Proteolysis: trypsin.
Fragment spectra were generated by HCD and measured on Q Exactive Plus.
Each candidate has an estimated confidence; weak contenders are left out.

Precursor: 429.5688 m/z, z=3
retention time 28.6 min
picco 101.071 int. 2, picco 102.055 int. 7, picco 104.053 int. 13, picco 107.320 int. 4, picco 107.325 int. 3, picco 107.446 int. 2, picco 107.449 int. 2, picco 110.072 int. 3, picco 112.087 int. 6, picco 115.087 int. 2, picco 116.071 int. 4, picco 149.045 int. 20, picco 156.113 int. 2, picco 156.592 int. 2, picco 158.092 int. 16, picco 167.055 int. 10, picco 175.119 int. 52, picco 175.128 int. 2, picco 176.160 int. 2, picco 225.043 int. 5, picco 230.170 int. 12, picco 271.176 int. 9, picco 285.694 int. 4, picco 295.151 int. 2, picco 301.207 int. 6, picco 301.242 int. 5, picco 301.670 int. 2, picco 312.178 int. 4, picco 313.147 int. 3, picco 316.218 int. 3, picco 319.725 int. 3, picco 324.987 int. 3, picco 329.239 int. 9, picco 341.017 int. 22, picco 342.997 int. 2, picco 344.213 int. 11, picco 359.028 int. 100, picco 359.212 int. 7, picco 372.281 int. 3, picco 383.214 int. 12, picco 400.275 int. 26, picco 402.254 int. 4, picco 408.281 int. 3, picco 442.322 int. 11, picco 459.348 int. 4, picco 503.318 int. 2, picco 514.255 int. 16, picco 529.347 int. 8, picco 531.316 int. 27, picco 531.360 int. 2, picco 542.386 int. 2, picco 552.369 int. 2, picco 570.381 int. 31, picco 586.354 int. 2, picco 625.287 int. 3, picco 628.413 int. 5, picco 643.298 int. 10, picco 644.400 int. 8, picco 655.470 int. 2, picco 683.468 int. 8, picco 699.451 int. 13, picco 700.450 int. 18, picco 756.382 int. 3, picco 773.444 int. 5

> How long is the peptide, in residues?
A total of 9 residues.

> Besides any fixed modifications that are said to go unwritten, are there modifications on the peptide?
Yes, a TMT 6/10/11-plex tag on the N-terminus.

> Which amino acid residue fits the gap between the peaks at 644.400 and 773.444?
The residue mass of glutamate (E) is 129.043, which matches the gap of 129.044.

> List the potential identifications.
(+229.16)-AVMLEMAHR [99%]

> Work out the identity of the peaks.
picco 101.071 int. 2 [n/a], picco 102.055 int. 7 [immonium E], picco 104.053 int. 13 [immonium M], picco 107.320 int. 4 [n/a], picco 107.325 int. 3 [n/a], picco 107.446 int. 2 [n/a], picco 107.449 int. 2 [n/a], picco 110.072 int. 3 [immonium H], picco 112.087 int. 6 [immonium R-17], picco 115.087 int. 2 [n/a], picco 116.071 int. 4 [n/a], picco 149.045 int. 20 [n/a], picco 156.113 int. 2 [n/a], picco 156.592 int. 2 [y2^2], picco 158.092 int. 16 [y1-17], picco 167.055 int. 10 [n/a], picco 175.119 int. 52 [y1], picco 175.128 int. 2 [n/a], picco 176.160 int. 2 [n/a], picco 225.043 int. 5 [n/a], picco 230.170 int. 12 [intact tag], picco 271.176 int. 9 [n/a], picco 285.694 int. 4 [n/a], picco 295.151 int. 2 [y2-17], picco 301.207 int. 6 [b1], picco 301.242 int. 5 [n/a], picco 301.670 int. 2 [n/a], picco 312.178 int. 4 [y2], picco 313.147 int. 3 [y5-18^2], picco 316.218 int. 3 [n/a], picco 319.725 int. 3 [n/a], picco 324.987 int. 3 [n/a], picco 329.239 int. 9 [n/a], picco 341.017 int. 22 [n/a], picco 342.997 int. 2 [n/a], picco 344.213 int. 11 [n/a], picco 359.028 int. 100 [n/a], picco 359.212 int. 7 [n/a], picco 372.281 int. 3 [a2], picco 383.214 int. 12 [y3], picco 400.275 int. 26 [b2], picco 402.254 int. 4 [n/a], picco 408.281 int. 3 [n/a], picco 442.322 int. 11 [n/a], picco 459.348 int. 4 [n/a], picco 503.318 int. 2 [a3], picco 514.255 int. 16 [y4], picco 529.347 int. 8 [n/a], picco 531.316 int. 27 [b3], picco 531.360 int. 2 [n/a], picco 542.386 int. 2 [n/a], picco 552.369 int. 2 [n/a], picco 570.381 int. 31 [n/a], picco 586.354 int. 2 [n/a], picco 625.287 int. 3 [y5-18], picco 628.413 int. 5 [n/a], picco 643.298 int. 10 [y5], picco 644.400 int. 8 [b4], picco 655.470 int. 2 [n/a], picco 683.468 int. 8 [n/a], picco 699.451 int. 13 [n/a], picco 700.450 int. 18 [n/a], picco 756.382 int. 3 [y6], picco 773.444 int. 5 [b5]

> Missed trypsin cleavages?
It has none.

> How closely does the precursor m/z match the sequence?
m/z calculated: 429.5685. Resulting error: +0.6 ppm.

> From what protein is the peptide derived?
Dehydrogenase (E8L03_11100, A0ABX6NL14), residues 473 to 481 (other genes whose proteins hold it: 1).